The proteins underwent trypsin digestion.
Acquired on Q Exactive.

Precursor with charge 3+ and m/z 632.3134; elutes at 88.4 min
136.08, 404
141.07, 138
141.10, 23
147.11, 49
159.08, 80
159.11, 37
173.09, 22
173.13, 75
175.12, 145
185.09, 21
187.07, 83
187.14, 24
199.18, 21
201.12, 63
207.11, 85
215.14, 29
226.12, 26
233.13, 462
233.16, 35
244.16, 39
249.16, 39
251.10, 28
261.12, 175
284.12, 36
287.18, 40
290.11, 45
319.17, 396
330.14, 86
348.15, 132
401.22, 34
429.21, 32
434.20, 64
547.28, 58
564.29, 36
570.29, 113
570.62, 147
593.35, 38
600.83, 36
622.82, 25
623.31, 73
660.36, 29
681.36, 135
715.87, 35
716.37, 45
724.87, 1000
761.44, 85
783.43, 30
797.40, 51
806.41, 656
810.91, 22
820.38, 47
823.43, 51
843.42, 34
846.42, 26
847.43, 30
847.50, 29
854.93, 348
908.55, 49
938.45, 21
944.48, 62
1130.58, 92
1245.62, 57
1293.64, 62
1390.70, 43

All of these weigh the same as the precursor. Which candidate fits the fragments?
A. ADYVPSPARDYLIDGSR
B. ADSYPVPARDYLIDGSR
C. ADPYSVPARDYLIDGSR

C
Counting the matched b and y ions gives 9 for A, 10 for B and 13 for C.

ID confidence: 99%
Assigned peaks: imm. Y 136.08; a2 159.08; y1 175.12; b2 187.07; int PY-CO 233.13; int YS 251.10; int PY 261.12; b3 284.12; y3 319.17; int PYS-H2O 330.14; int PYS 348.15; y4 434.20; y5 547.28; y15(3+) 570.29; y15(3+) M+1 570.62; y11-H2O(2+) 622.82; y11-NH3(2+) 623.31; y6 660.36; y12(2+) 681.36; y13-H2O(2+) 715.87; int PARDYL 716.37; y13(2+) 724.87; y14-H2O(2+) 797.40; y14(2+) 806.41; y7 823.43; y15-NH3(2+) 846.42; y15(2+) 854.93; y8 938.45; y11-NH3 1245.62